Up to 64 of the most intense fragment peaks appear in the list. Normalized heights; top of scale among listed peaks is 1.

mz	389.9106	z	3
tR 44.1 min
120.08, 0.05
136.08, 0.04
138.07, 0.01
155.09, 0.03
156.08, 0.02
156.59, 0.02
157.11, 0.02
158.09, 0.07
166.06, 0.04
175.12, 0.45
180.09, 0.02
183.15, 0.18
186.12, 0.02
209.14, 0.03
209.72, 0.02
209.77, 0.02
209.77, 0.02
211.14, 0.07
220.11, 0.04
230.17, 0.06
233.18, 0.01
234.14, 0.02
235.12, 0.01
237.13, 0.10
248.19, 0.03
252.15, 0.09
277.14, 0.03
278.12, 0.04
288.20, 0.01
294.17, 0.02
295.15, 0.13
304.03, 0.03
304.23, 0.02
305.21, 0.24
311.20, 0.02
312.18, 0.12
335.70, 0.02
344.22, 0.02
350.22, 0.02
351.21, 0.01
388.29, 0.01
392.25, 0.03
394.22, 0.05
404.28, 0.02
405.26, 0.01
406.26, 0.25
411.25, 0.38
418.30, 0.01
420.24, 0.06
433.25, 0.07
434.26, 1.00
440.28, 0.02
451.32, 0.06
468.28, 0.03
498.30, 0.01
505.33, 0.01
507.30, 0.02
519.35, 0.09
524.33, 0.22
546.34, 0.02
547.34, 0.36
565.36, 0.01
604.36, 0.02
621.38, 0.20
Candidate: [TMTpro]-EIPIVHR
Conf.: 50%
Other candidates: [TMTpro]-ELPIVHR - 50%
The I/L forms fit the peaks equally well.
Peak identities (best match): {"y2++": 156.59, "y1-H2O": 157.11, "y1-NH3": 158.09, "y1": 175.12, "internal-IP-CO": 183.15, "internal-VH-CO": 209.14, "internal-IP": 211.14, "internal-VH": 237.13, "y2-H2O": 294.17, "y2-NH3": 295.15, "whole tag": 305.21, "y5++": 311.20, "y2": 312.18, "internal-IVH": 350.22, "y3-NH3": 394.22, "a1": 406.26, "y3": 411.25, "b1": 434.26, "y4-NH3": 507.30, "a2": 519.35, "y4": 524.33, "b2": 547.34, "y5-NH3": 604.36, "y5": 621.38}

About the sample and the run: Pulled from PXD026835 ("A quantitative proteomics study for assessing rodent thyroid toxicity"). This one is from Rattus norvegicus. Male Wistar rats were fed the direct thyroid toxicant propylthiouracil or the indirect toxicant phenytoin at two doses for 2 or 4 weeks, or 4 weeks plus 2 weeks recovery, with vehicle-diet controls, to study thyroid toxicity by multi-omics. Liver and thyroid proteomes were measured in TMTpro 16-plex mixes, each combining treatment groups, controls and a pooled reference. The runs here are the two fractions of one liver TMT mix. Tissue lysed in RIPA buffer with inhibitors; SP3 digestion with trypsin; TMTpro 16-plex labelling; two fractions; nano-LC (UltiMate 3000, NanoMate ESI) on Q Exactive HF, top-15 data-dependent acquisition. The sample: strain: Wistar (RjHan:WI), male; material: liver; fraction: 1. The digesting enzyme was trypsin. Data were collected with HCD fragmentation on Q Exactive HF.